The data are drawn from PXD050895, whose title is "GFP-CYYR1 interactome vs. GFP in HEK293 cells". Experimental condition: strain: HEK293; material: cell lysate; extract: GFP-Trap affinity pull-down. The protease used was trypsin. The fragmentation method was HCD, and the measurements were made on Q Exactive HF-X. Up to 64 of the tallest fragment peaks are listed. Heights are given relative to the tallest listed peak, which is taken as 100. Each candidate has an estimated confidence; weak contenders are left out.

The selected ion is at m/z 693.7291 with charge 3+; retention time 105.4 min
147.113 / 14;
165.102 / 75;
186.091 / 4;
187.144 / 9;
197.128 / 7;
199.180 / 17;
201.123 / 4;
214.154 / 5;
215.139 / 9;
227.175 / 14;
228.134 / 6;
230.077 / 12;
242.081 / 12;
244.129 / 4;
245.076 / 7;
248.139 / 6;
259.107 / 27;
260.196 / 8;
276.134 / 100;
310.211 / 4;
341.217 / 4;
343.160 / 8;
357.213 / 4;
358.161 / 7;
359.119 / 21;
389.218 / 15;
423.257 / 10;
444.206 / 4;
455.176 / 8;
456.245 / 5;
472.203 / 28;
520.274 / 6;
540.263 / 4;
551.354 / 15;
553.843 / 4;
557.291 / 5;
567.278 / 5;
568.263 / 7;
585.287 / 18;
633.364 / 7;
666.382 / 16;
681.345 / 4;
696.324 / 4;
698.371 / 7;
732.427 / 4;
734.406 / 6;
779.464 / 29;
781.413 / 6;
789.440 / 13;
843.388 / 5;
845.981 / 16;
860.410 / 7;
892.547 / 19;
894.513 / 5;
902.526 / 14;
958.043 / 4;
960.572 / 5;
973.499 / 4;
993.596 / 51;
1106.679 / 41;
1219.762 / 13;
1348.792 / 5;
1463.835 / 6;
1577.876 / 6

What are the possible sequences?
FQILNDEIITILDKYLK - 0.99

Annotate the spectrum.
b2 at 276.134; y8 at 993.596; y9 at 1106.679; y6 at 779.464; internal LNDE at 472.203; b2-NH3 at 259.107; internal NDE at 359.119; y7 at 892.547; internal IL-CO at 199.180; y5 at 666.382; y14 2+ at 845.981; y4 at 551.354; b3 at 389.218; y1 at 147.113; y15 2+ at 902.526; internal IL at 227.175; y13 2+ at 789.440; y10 at 1219.762; internal ND at 230.077; y3 at 423.257; internal IT-CO at 187.144; internal IT at 215.139; internal LND at 343.160; y2 at 260.196; b7 at 860.410; internal DEI at 358.161; internal DE at 245.076; internal IT-H2O at 197.128; internal LN at 228.134; a2 at 248.139; y13 at 1577.876; internal LDKY at 520.274; y12 at 1463.835; internal ILND at 456.245; b7-NH3 at 843.388; internal ILN at 341.217; y12 2+ at 732.427; internal LDK at 357.213; y9 2+ at 553.843; b8 at 973.499; internal DK at 244.129

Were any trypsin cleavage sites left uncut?
1 altogether: after K14.

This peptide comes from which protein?
Cytoplasmic FMR1-interacting protein 1 (CYFIP1, Q7L576), residues 1211 to 1227.